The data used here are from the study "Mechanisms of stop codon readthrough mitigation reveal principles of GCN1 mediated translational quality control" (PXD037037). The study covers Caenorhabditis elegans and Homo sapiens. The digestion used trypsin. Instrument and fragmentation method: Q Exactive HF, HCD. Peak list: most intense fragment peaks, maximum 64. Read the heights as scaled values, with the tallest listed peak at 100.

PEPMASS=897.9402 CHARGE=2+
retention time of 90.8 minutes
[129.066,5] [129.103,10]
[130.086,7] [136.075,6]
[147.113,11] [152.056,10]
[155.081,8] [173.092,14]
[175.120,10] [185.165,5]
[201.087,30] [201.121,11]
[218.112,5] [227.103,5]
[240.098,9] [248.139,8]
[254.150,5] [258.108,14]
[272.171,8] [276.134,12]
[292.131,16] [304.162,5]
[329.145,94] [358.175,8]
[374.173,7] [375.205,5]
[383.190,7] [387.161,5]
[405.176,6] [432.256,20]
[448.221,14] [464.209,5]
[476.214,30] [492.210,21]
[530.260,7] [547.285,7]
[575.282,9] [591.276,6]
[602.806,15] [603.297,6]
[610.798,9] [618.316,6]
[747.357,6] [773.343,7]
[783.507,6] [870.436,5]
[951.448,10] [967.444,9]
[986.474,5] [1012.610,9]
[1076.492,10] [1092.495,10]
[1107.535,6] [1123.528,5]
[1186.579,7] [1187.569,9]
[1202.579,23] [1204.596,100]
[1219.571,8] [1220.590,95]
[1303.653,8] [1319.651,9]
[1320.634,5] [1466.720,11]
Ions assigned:
147.11,y_1
432.26,y_3
547.29,y_4
618.32,y_5
747.36,y_6
951.45,y_8
1107.54,y_10
1220.59,y_11
610.80,y_11++
1319.65,y_12
1466.72,y_13
201.09,b_2
329.15,b_3
476.21,b_4
575.28,b_5
129.10,y_1-H2O
130.09,y_1-NH3
530.26,y_4-NH3
1202.58,y_11-H2O
173.09,a_2
448.22,a_4
240.10,EQ-H2O internal
248.14,QF-CO internal
258.11,EQ internal
276.13,QF internal
375.21,QFV internal
405.18,EQF internal
Leading candidate: AEQFVP[Oxidation]GVGFEADREK
Est. probability: 50%